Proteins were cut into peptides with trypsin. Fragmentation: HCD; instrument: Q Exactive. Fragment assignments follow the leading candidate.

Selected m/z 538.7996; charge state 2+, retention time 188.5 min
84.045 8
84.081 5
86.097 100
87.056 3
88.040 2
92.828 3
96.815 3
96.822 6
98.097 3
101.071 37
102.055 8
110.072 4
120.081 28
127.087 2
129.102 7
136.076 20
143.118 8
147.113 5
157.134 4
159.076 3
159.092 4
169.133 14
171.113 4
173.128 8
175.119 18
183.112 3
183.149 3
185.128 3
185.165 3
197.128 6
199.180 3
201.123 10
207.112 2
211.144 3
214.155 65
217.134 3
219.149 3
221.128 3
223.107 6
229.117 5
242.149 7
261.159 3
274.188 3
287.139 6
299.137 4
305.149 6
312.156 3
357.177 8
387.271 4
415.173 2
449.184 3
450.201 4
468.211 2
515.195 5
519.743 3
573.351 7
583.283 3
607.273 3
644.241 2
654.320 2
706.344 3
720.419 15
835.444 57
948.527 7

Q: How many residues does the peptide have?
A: 8 amino acid residues.

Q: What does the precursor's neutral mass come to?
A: With 1.00728 as the proton mass, (m/z − 1.00728) × 2 = 1075.585 Da.

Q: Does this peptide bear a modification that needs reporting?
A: Yes, the peptide carries carbamidomethylation on the N-terminus.

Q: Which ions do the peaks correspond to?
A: y1 at 175.119, y2 at 274.188, y3 at 387.271, y4 at 573.351, y5 at 720.419, y6 at 835.444, y7 at 948.527, b2 at 242.149, b3 at 357.177, a1 at 101.071, a2 at 214.155, ID-CO internal at 201.123, ID internal at 229.117, DFW internal at 449.184, Imm-L/I at 86.097, Imm-D at 88.040, Imm-F at 120.081, Imm-W at 159.092

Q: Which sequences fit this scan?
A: (+57.02)-AIDFWLVR
Certainty: 85%
Lower-ranked matches: none found

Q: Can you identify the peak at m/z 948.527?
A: Ion y7 is the peak at m/z 948.527: the last 7 residues (IDFWLVR), charge 1+.

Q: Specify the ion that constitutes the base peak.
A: That peak, m/z 86.097, is Imm-L/I: the immonium ion of leucine or isoleucine.

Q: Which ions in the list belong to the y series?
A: y1, y2, y3, y4, y5, y6 and y7.

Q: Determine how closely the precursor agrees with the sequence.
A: Taking 538.7980 as the calculated m/z, the error equals +3.0 ppm.